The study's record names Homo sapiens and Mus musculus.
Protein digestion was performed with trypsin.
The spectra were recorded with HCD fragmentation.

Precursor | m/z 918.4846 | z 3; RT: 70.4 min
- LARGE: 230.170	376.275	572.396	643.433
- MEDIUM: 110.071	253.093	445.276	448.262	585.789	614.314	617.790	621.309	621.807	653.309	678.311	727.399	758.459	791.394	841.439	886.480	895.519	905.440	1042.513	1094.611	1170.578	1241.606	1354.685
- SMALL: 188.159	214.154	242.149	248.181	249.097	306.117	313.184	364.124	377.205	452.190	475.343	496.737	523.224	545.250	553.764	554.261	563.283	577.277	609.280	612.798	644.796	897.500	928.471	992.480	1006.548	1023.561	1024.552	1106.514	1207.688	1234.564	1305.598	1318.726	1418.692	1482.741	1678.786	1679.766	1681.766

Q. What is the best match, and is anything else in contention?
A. [TMT6plex]-M[Oxidation]WDLNSNQAIQIAQHDAPVK[TMT6plex]
Match probability: 0.99
Other possibilities: none close

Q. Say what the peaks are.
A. 376.275 y1+; 475.343 y2+; 572.396 y3+; 643.433 y4+; 758.459 y5+; 895.519 y6+; 448.262 y6++; 1094.611 y8+; 1207.688 y9+; 377.205 b1+; 563.283 b2+; 678.311 b3+; 791.394 b4+; 905.440 b5+; 1106.514 b7+; 1234.564 b8+; 1305.598 b9+; 1418.692 b10+; 1006.548 y7-NH3+; 1318.726 y10-NH3+; 614.314 b3-CH4SO+; 727.399 b4-CH4SO+; 841.439 b5-CH4SO+; 928.471 b6-CH4SO+; 1042.513 b7-CH4SO+; 1170.578 b8-CH4SO+; 1241.606 b9-CH4SO+; 1354.685 b10-CH4SO+; 214.154 int. IQ-CO; 242.149 int. IQ; 253.093 int. HD; 313.184 int. QAI; 452.190 int. AQHD; 110.071 immonium H; 230.170 whole tag

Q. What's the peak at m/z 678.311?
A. m/z 678.311, ion b3+, the first 3 residues (MWD), charge 1+.

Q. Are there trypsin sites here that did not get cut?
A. Missed sites: 0.

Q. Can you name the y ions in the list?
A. y1, y2, y3, y4, y5, y6, y8 and y9.

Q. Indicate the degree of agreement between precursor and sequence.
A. Referenced to the computed m/z of 918.4864, the error is -1.9 ppm.